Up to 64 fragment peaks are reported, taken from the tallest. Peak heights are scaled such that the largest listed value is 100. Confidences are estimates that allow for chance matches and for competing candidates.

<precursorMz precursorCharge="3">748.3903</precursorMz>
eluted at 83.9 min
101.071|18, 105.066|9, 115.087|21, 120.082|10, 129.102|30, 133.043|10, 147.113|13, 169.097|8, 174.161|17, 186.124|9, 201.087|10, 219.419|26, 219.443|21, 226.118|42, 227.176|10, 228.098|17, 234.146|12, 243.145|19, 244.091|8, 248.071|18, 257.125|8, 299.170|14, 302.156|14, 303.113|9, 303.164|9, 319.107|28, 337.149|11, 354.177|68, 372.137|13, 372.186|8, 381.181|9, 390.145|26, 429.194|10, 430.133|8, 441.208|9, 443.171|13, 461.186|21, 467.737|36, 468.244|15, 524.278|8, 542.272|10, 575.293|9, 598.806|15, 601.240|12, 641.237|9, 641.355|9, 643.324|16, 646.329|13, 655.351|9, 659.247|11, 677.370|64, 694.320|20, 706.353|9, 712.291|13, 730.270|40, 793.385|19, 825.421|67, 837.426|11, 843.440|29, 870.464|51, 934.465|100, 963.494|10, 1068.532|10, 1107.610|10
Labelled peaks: y1 +K (147.113), y2 +S (234.146), y3 +M[Oxidation] (381.181), y7 (837.426), y8 +P (934.465), y8(2+) (467.737), y9(2+) +L (524.278), b3 +FSH[Carbamidomethyl] (429.194), b4 +L (542.272), b5 +T (643.324), b7 +SL (843.440), b9 +PQ (1068.532), b10(2+) +Q (598.806), b11(2+) +L (655.351), y1-H2O (129.102), y8-CH4SO (870.464), b7-H2O (825.421), internal PQQ (354.177), internal PSQQ (441.208), Imm-Q (101.071), Imm-F (120.082)
Peptide call: FSH[Carbamidomethyl]LTSLPQQLPSQQLM[Oxidation]SK
Assignment confidence: 60%
Could also be: [Carbamidomethyl]-FSHLTSLPQQLPSQQLM[Oxidation]SK 10%; anything else 30%
Measured neutral mass: 2242.149 Da

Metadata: The biological material was derived from Homo sapiens. Sample conditions: material: induced regulatory CD4+ T cells; treatment: UV crosslinking; extract: oligo-dT RNA interactome capture eluate, RNase treated. Digestion of the proteins employed trypsin. Acquired on Q Exactive HF with HCD.